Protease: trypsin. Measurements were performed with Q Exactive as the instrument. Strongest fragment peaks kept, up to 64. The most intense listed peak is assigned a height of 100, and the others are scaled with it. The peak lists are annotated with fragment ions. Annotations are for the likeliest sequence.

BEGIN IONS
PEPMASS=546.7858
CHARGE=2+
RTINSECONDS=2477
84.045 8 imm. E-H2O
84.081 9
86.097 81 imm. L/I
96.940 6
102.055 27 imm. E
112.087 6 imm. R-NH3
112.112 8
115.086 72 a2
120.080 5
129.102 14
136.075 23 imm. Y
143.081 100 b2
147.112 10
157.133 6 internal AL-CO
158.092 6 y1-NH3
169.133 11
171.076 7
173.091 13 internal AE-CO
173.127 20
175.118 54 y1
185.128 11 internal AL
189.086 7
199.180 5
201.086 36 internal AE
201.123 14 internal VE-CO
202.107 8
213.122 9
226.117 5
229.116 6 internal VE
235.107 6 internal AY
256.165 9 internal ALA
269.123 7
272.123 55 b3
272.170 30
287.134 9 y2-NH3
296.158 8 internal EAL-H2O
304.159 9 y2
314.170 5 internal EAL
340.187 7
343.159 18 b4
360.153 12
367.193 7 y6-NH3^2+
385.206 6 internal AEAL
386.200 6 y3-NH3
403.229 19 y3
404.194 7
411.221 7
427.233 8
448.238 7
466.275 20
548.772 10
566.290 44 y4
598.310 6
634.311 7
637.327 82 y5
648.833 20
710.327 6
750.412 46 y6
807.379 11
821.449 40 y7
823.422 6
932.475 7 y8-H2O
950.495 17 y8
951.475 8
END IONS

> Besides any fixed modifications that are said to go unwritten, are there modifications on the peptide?
The answer is no.

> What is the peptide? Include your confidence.
AAEALAYVER [0.99]

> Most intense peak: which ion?
Ion b2 is the peak at m/z 143.081: the first 2 residues (AA), charge 1+.

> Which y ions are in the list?
y1, y2, y3, y4, y5, y6, y7 and y8.

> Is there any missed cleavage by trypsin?
Missed sites: 0.

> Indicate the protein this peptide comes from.
Phosphoribosylamine--glycine ligase (purD, A0A0K2GC88), residues 126 to 135.